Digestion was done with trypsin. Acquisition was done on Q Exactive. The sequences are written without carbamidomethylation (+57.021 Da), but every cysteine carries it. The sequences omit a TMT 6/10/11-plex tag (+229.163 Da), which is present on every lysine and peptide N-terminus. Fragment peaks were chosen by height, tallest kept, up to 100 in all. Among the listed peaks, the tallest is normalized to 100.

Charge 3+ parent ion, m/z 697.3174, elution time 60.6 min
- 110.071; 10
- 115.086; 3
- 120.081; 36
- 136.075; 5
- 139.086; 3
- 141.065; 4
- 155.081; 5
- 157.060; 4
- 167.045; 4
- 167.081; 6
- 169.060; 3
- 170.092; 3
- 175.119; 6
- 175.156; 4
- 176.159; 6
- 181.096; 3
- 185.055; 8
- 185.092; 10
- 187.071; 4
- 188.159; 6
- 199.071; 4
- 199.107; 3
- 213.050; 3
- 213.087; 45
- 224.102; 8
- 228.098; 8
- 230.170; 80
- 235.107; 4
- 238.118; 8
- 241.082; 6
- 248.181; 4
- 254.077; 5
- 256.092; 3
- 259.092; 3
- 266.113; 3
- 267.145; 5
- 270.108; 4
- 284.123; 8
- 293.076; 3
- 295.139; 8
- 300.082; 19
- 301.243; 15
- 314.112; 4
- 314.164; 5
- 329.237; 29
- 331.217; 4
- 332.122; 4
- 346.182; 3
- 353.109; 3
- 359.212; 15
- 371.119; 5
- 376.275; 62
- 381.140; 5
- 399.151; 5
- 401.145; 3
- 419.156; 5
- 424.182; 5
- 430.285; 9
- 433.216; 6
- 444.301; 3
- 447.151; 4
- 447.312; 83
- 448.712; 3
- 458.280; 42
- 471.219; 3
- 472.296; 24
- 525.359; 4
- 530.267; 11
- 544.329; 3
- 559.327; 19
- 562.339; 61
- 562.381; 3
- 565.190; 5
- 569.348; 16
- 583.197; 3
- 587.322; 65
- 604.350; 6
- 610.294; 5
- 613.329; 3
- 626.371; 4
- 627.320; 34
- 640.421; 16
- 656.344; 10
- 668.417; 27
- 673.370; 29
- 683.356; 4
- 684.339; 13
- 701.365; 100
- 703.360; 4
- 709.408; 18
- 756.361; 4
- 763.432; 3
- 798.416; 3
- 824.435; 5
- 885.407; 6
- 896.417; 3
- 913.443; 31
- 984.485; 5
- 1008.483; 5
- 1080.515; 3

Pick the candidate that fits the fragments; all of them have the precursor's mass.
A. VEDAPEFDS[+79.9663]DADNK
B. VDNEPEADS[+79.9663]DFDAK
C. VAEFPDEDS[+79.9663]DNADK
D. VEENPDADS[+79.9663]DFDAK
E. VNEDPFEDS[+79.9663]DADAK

D

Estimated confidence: secure
Fragment assignments:
y1 376.28
y2 447.31
y3 562.34
y4 709.41
y5 824.44
b1 329.24
b2 458.28
b3 587.32
b4 701.37
b5 798.42
b6 913.44
b7 984.49
y3-H2O 544.33
y7-H3PO4 1008.48
b4-H2O 683.36
b4-NH3 684.34
b6-NH3 896.42
a1 301.24
a2 430.29
a3 559.33
a4 673.37
internal-PD-CO 185.09
internal-DA 187.07
internal-PD 213.09
internal-EE-H2O 241.08
internal-EE 259.09
internal-PDA 284.12
internal-PDAD 399.15
Imm-F 120.08
intact tag 230.17